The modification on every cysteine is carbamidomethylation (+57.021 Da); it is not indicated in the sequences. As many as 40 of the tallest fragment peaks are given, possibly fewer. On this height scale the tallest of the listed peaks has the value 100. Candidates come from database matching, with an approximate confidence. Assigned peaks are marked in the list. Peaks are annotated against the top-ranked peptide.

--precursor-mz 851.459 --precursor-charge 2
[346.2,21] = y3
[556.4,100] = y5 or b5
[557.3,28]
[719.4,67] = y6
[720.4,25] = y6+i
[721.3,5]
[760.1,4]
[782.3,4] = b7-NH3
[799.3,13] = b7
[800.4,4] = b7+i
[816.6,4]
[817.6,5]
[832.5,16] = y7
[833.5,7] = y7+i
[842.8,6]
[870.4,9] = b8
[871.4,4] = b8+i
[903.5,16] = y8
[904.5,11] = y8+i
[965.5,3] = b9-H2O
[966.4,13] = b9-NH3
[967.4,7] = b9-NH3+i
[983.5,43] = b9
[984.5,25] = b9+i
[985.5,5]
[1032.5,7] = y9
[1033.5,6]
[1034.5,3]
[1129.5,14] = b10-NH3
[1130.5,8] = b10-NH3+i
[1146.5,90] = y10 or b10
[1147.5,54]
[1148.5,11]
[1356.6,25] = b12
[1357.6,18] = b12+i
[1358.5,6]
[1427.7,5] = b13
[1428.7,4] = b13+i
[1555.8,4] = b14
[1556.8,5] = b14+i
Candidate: AIEELNEALYPIAQK, 0.99
Intensity explained: 81%; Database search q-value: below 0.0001; Protein match: Chaperone protein DnaK (dnaK, A0AAC9QTZ0); Location: 560-574; Observed mass: 1700.903 Da

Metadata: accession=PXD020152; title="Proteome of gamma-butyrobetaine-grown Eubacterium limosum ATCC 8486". Taxonomy: Eubacterium limosum. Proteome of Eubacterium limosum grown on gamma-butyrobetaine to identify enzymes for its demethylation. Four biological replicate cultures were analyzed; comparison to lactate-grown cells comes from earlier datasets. The sample: strain: ATCC 8486; genome: CP019962.1; material: cells; treatment: gamma-butyrobetaine as growth substrate; dose: 50 mM; medium: defined anaerobic low salt medium. Proteins were proteolysed with trypsin. The peptides were measured on Orbitrap Fusion. Fragment tolerance: 0.5 m/z.